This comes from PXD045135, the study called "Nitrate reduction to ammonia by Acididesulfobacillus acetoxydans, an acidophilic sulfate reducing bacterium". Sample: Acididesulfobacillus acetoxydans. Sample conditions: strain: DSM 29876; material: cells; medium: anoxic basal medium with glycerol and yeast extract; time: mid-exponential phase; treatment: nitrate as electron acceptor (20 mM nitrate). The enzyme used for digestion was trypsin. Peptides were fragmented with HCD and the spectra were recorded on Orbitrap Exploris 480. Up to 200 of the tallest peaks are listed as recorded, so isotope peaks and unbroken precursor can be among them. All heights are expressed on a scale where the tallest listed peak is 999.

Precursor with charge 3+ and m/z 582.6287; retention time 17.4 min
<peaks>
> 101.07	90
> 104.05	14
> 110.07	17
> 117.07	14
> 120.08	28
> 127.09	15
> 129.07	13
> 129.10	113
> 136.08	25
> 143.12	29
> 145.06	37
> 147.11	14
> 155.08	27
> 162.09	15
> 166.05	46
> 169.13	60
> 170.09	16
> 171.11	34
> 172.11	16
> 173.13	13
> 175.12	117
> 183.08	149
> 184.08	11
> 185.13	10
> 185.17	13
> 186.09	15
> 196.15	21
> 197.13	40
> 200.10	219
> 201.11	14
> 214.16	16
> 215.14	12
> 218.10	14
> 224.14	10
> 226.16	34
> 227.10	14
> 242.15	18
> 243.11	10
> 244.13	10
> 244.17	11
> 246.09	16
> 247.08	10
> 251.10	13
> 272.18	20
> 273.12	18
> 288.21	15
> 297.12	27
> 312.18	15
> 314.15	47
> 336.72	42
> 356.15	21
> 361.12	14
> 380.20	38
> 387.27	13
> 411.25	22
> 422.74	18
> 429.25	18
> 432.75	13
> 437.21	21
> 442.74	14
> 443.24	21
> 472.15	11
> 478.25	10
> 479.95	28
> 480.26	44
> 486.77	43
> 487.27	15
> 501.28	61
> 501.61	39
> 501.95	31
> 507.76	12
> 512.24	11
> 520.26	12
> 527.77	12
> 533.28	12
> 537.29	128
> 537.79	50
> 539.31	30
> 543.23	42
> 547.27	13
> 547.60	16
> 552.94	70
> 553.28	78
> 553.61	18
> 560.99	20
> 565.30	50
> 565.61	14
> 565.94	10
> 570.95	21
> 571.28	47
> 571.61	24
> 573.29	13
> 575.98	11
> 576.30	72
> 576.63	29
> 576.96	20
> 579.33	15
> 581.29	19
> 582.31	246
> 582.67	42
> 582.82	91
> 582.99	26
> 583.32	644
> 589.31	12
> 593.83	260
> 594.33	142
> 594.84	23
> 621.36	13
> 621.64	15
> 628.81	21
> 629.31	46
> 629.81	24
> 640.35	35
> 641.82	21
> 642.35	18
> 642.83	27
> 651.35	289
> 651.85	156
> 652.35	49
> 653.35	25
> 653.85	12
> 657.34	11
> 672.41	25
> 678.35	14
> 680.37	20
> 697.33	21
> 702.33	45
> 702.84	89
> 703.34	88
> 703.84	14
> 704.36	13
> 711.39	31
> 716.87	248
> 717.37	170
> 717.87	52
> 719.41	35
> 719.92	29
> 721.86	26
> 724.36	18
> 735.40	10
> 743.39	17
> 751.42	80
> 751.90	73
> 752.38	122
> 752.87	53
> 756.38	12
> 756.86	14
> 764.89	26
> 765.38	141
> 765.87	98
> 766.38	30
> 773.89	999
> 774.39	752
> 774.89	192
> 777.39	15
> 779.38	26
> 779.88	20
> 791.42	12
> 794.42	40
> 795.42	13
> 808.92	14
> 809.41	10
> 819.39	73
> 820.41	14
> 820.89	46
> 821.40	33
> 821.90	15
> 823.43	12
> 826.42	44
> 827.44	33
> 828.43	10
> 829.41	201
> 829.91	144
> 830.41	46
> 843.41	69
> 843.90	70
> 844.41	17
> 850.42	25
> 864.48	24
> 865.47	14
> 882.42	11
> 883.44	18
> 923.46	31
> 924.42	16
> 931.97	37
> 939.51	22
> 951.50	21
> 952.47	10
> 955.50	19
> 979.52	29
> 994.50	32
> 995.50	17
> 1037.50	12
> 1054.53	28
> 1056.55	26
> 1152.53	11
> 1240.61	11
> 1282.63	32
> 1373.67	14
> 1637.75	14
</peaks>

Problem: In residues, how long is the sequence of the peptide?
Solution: The peptide is 15 residues long.

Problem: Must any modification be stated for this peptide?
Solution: No, none to report.

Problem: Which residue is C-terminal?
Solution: Arginine (R).

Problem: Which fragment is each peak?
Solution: y1 175.12, y2 288.21, y3 387.27, y5 672.41, y5^2+ 336.72, y7^2+ 422.74, y8^2+ 486.77, y9^2+ 537.29, y10^2+ 593.83, y11^2+ 651.35, y12^2+ 716.87, y12^3+ 478.25, y13^2+ 773.89, b2 200.10, b3 314.15, y7-NH3 827.44, y8-NH3 955.50, y9-NH3 1056.55, y11-H2O^2+ 642.35, y11-NH3^2+ 642.83, y13-H2O^2+ 764.89, y13-NH3^2+ 765.38, y14-NH3^2+ 829.41, b2-NH3 183.08, b3-NH3 297.12, a2 172.11, int(QG) 186.09, int(LT-H2O) 197.13, int(LT) 215.14, int(QN) 243.11, int(NM) 246.09, int(MD) 247.08, int(NMD) 361.12, Q immonium 101.07, M immonium 104.05, b2-NH3 13C 184.08, b2 13C 201.11, y8^2+ 13C 487.27, y9^2+ 13C 537.79, y10^2+ 13C 594.33, y10^2+ 13C2 594.84, y11^2+ 13C 651.85, y11^2+ 13C2 652.35, y12^2+ 13C 717.37, y12^2+ 13C2 717.87, y13-NH3^2+ 13C 765.87, y13-NH3^2+ 13C2 766.38, y13^2+ 13C 774.39, y13^2+ 13C2 774.89, y14-NH3^2+ 13C 829.91, y14-NH3^2+ 13C2 830.41

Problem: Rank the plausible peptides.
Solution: {"AQNMDLTQGDREVLR": 0.99}
Probably co-isolated: SGQPVPKPEEPMDLDATQVHR, charge 4, m/z 583.54; its peaks: b2 145.06, b3 273.12, y2 312.18, y3 411.25, y4 539.31, y7 826.42, y8 939.51, y9 1054.53, y11 1282.63